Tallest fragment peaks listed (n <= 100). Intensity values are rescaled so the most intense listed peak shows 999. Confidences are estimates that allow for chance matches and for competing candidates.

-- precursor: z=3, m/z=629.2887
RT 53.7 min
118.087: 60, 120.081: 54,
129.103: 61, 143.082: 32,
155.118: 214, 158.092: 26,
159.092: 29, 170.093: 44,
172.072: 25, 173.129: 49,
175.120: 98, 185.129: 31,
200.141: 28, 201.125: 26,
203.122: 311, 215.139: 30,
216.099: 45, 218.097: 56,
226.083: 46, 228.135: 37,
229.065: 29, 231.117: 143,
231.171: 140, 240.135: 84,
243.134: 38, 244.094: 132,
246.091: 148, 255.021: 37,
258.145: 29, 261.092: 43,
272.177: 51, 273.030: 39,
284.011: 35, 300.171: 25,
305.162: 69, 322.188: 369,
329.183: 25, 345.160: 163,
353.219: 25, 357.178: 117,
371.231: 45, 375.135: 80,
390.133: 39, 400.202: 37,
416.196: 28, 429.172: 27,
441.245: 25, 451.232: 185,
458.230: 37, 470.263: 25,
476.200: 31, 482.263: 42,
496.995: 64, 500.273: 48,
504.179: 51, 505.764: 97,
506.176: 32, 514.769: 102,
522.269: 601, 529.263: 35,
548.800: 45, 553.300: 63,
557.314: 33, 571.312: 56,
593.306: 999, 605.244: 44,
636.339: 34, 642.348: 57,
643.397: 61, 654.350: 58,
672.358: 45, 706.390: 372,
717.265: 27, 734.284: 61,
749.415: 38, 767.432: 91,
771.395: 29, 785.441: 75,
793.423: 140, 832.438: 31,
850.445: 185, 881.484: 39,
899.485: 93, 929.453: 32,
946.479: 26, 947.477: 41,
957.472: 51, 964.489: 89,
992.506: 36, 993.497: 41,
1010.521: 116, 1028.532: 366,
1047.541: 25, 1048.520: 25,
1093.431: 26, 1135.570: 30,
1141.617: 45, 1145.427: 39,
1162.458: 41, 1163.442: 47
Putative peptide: VMNMEESTNGSLAAEFR, very strong, 99%
Mods: none; Molecular formula: C77H124N22O29S2; Monoisotopic mass: 1884.8346 Da; Intensity explained: 59%; Bonds covered: 14 of 16; Protein: Signal transducer and activator of transcription 1-alpha/beta (STAT1, P42224); Protein positions: 389-405; Observed mass: 1884.844 Da; Order not fixed by the main ion series: V1-M2, S7-T8
Assignments:
| m/z | ion |
|---|---|
| 120.081 | imm. F |
| 143.082 | int(AA) |
| 158.092 | y(1)-NH3 |
| 172.072 | int(NG) |
| 173.129 | int(SL-CO) |
| 175.120 | y(1) |
| 185.129 | int(LA) |
| 201.125 | int(SL) |
| 203.122 | a(2) |
| 216.099 | int(TN) |
| 218.097 | int(MN-CO) |
| 231.117 | b(2) |
| 240.135 | int(GSL-H2O) |
| 246.091 | int(MN) |
| 258.145 | int(GSL) |
| 261.092 | int(ME) |
| 305.162 | y(2)-NH3 |
| 322.188 | y(2) |
| 329.183 | int(GSLA) |
| 345.160 | b(3) |
| 375.135 | int(NME) |
| 390.133 | int(MEE) |
| 451.232 | y(3) |
| 476.200 | b(4) |
| 504.179 | int(NMEE) |
| 506.176 | int(MNME) |
| 522.269 | y(4) |
| 593.306 | y(5) |
| 605.244 | b(5) |
| 706.390 | y(6) |
| 717.265 | b(6)-NH3 |
| 734.284 | b(6) |
| 793.423 | y(7) |
| 832.438 | y(8)-H2O |
| 850.445 | y(8) |
| 946.479 | y(9)-H2O |
| 964.489 | y(9) |
| 1093.431 | b(10) |
| 1162.458 | b(11)-H2O |
| 1163.442 | b(11)-NH3 |

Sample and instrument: Sampled organism(s): Homo sapiens. enzyme=trypsin. Fragmented by HCD.